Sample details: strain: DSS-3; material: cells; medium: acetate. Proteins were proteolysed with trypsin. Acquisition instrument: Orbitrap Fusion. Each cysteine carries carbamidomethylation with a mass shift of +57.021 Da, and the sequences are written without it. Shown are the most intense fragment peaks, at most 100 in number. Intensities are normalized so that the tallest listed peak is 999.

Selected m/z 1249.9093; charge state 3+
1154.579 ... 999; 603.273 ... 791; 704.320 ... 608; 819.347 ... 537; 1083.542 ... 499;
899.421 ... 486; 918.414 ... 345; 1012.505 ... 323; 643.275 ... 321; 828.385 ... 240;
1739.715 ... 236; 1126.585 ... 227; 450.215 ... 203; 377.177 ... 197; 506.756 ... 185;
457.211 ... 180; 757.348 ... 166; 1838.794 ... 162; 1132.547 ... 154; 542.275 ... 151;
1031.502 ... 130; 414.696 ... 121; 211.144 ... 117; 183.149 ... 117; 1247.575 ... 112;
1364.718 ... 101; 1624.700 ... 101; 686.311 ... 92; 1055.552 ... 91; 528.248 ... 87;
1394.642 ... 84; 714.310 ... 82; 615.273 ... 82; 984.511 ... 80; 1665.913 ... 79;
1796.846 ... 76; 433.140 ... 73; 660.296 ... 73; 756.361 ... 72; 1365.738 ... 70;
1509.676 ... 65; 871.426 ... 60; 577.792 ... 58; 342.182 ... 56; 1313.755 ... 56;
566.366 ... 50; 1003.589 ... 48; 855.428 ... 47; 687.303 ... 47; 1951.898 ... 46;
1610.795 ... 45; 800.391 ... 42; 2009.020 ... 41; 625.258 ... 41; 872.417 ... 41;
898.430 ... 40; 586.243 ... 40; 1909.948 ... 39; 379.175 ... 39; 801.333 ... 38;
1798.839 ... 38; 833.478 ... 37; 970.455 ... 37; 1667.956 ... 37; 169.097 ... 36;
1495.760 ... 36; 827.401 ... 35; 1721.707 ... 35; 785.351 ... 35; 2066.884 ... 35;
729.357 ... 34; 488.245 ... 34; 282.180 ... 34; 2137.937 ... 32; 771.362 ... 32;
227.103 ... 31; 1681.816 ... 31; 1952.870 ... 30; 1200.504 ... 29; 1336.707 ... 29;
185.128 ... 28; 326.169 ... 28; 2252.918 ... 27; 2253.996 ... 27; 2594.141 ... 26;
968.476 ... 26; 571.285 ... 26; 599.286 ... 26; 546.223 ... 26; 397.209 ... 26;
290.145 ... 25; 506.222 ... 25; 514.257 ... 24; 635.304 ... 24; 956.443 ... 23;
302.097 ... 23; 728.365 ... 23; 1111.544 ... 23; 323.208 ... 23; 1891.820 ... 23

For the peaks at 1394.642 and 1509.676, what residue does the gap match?
For a gap of 115.034, the match is aspartate (D), with residue mass 115.027.

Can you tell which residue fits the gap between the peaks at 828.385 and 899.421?
Observed difference: 71.036. Matching residue: alanine (A). Residue mass: 71.037.

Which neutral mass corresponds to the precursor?
In daltons, 3746.706, from (m/z − 1.00728) × 3.

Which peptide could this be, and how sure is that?
REEAEAAAALAAPIMDADIVDDDFDTLVDTPESRD (confidence 99%)

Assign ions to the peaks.
290.145 y2+, 377.177 y3+, 506.222 y4+, 603.273 y5+, 704.320 y6+, 819.347 y7+, 918.414 y8+, 1031.502 y9+, 1132.547 y10+, 1247.575 y11+, 1394.642 y12+, 1509.676 y13+, 1624.700 y14+, 1739.715 y15+, 1838.794 y16+, 2137.937 y19+, 2594.141 y23+, 615.273 b5+, 686.311 b6+, 757.348 b7+, 379.175 b7++, 828.385 b8+, 414.696 b8++, 899.421 b9+, 450.215 b9++, 1012.505 b10+, 506.756 b10++, 1083.542 b11+, 542.275 b11++, 1154.579 b12+, 577.792 b12++, 1364.718 b14+, 1495.760 b15+, 1610.795 b16+, 1681.816 b17+, 1796.846 b18+, 1909.948 b19+, 586.243 y5-NH3+, 801.333 y7-H2O+, 1721.707 y15-H2O+, 1798.839 b34-H2O++, 729.357 a7+, 800.391 a8+, 871.426 a9+, 984.511 a10+, 1055.552 a11+, 1126.585 a12+, 169.097 int AP, 183.149 int PI-CO, 185.128 int AL, 211.144 int PI, 227.103 int PE, 282.180 int API, 302.097 int DAD, 342.182 int PIM, 433.140 int MDAD, 457.211 int PIMD, 528.248 int PIMDA, 643.275 int PIMDAD

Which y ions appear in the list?
y2, y3, y4, y5, y6, y7, y8, y9, y10, y11, y12, y13, y14, y15, y16, y19 and y23.

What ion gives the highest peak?
m/z 1154.579: b12+, the first 12 residues (REEAEAAAALAA), charge 1+.

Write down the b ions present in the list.
b5, b6, b7, b8, b9, b10, b11, b12, b14, b15, b16, b17, b18 and b19.

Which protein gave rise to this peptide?
DNA-directed RNA polymerase subunit beta' (rpoC, Q5LMQ6, Ruegeria pomeroyi), residues 1379 to 1413.